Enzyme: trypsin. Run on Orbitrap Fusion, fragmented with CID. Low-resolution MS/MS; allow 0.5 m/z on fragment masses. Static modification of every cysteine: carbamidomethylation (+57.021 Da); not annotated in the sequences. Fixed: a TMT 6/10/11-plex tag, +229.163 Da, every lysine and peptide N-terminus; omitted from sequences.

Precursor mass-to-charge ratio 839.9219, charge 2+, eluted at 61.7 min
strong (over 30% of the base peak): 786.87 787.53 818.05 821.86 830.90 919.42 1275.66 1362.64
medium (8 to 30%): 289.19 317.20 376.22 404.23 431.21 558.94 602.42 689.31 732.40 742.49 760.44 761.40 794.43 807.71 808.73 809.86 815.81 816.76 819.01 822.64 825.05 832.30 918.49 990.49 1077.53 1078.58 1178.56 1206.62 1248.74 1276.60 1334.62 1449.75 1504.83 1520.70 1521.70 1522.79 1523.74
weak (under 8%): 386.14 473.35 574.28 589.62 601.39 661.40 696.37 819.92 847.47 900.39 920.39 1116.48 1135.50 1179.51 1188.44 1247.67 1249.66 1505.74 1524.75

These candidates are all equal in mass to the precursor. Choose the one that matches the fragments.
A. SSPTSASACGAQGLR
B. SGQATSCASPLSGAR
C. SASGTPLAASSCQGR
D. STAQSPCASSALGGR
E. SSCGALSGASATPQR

Answer: A
Looking at matched b and y ions, we get 21 for A, 6 for B, 5 for C, 6 for D and 7 for E.

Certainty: 99%
Annotated peaks: {"289.19": "a1", "317.20": "b1", "376.22": "a2", "386.14": "b2-18", "404.23": "b2", "574.28": "a4", "601.39": "y6", "602.42": "b4", "661.40": "a5", "689.31": "b5", "732.40": "a6", "742.49": "b6-18", "760.44": "b6", "761.40": "y7", "830.90": "parent-18^2+", "832.30": "y8", "847.47": "b7", "900.39": "b8-18", "918.49": "b8", "919.42": "y9", "920.39": "y9 13C", "990.49": "y10", "1077.53": "y11", "1135.50": "b10", "1178.56": "y12", "1179.51": "y12 13C", "1188.44": "b11-18", "1206.62": "b11", "1275.66": "y13", "1276.60": "y13 13C", "1334.62": "b12", "1362.64": "y14", "1504.83": "b14", "1505.74": "b14 13C"}